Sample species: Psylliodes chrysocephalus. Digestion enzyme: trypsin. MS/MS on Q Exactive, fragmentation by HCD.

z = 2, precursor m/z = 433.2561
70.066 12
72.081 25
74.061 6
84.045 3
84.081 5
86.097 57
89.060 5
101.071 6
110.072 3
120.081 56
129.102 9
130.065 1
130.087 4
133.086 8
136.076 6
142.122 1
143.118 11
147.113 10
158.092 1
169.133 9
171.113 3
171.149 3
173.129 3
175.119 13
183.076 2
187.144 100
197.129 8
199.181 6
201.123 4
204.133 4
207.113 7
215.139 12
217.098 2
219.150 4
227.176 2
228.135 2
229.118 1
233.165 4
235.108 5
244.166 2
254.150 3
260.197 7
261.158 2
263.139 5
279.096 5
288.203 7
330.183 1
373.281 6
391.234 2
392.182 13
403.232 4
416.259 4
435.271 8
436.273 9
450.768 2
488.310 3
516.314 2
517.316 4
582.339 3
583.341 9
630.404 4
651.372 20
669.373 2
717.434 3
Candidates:
* TIYDLLK, probable
* TLYDILK, unlikely
Mass alone cannot separate the I and L versions.
PTMs: none; Chemical formula: C41H68N8O12; Calculated monoisotopic mass: 864.4957 Da; Mass error: +2.3 ppm; Backbone bonds with an ion: 5 of 6; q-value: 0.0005; Residues whose order the peaks leave open: T1-I2
Ion assignments (top candidate):
* 74.061 = a1
* 84.081 = imm K-17
* 86.097 = imm L/I
* 129.102 = y1-18
* 130.087 = y1-17
* 136.076 = imm Y
* 147.113 = y1
* 187.144 = a2
* 197.129 = b2-18
* 199.181 = internal-LL-28
* 201.123 = internal-DL-28
* 215.139 = b2
* 227.176 = internal-LL
* 229.118 = internal-DL
* 260.197 = y2
* 279.096 = internal-YD
* 373.281 = y3
* 392.182 = internal-IYD
* 488.310 = y4
* 651.372 = y5